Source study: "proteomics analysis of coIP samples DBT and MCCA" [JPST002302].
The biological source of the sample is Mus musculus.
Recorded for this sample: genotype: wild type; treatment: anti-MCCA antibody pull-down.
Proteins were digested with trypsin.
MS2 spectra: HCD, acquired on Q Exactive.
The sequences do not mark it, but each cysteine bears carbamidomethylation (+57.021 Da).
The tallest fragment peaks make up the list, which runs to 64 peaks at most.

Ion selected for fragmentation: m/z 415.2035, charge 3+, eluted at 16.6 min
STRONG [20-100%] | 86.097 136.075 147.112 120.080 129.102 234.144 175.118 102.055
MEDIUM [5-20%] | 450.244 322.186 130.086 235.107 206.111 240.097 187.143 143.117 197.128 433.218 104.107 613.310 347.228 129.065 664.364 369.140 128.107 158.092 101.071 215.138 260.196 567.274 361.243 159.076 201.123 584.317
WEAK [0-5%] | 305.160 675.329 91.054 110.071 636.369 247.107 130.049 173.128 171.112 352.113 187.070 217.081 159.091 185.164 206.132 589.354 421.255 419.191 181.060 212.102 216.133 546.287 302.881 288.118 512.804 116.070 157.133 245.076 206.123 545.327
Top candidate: LTTGEEYQFR
Confidence: 99%
Next best: -
PTMs: none; Elemental formula: C55H82N14O19; Calculated monoisotopic mass: 1242.5881 Da; Intensity explained: 50%; Bond coverage: 5 of 9; Source protein: Titin (Ttn, A2ASS6); Residues whose order the peaks leave open: L1-T2, T3-E6
Fragment annotation: 86.097 -> immonium L/I; 101.071 -> immonium Q; 102.055 -> immonium E; 120.080 -> immonium F; 136.075 -> immonium Y; 158.092 -> y1-NH3; 159.076 -> int TG; 175.118 -> y1; 187.070 -> int GE; 187.143 -> a2; 197.128 -> b2-H2O; 215.138 -> b2; 288.118 -> int TGE; 305.160 -> y2-NH3; 322.186 -> y2; 433.218 -> y3-NH3; 450.244 -> y3; 613.310 -> y4